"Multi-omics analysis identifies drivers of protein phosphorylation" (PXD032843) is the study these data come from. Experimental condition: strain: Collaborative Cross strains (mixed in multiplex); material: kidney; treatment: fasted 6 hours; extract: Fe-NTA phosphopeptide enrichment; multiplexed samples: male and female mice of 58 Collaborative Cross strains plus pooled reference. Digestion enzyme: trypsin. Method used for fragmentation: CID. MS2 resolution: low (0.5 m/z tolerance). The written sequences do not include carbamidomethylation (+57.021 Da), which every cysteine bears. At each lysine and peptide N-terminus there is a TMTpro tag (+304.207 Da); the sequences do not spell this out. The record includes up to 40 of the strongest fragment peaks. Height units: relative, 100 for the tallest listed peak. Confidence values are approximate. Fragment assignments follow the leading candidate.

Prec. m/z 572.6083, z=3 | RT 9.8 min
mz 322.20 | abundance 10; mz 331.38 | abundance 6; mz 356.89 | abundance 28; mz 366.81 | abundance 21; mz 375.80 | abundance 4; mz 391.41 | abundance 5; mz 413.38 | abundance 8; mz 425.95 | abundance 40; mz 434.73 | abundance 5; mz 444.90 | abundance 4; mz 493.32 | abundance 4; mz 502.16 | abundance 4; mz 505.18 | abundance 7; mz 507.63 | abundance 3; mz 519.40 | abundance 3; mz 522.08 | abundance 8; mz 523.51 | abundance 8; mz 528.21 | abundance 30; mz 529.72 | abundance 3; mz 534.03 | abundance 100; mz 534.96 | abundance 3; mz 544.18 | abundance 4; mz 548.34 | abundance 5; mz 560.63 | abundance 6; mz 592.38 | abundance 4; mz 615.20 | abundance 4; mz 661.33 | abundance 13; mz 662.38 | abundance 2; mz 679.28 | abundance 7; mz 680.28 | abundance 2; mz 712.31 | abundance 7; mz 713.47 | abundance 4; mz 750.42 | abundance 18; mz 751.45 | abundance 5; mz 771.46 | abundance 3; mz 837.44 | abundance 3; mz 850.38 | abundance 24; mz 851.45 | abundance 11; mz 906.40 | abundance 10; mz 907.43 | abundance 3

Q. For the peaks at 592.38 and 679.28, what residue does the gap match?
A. Measured gap 86.90 versus residue mass 87.03: a match to serine (S).

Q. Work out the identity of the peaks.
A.
- 413.38: y3 +THR
- 544.18: y4 +M
- 615.20: y5 +A
- 712.31: y6 +P
- 356.89: y6++
- 519.40: y9++ +ASS[+79.9663]
- 505.18: b2 +TV
- 592.38: b3 +S
- 679.28: b4 +S
- 750.42: b5 +A
- 837.44: b6 +S
- 771.46: b12++
- 434.73: y8-H3PO4++
- 661.33: b4-H2O
- 906.40: b7-H3PO4
- 662.38: b4-H2O 13C
- 680.28: b4 13C
- 713.47: y6 13C
- 751.45: b5 13C
- 907.43: b7-H3PO4 13C

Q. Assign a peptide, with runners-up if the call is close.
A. TVSSASS[+79.9663]PAMTHR 95%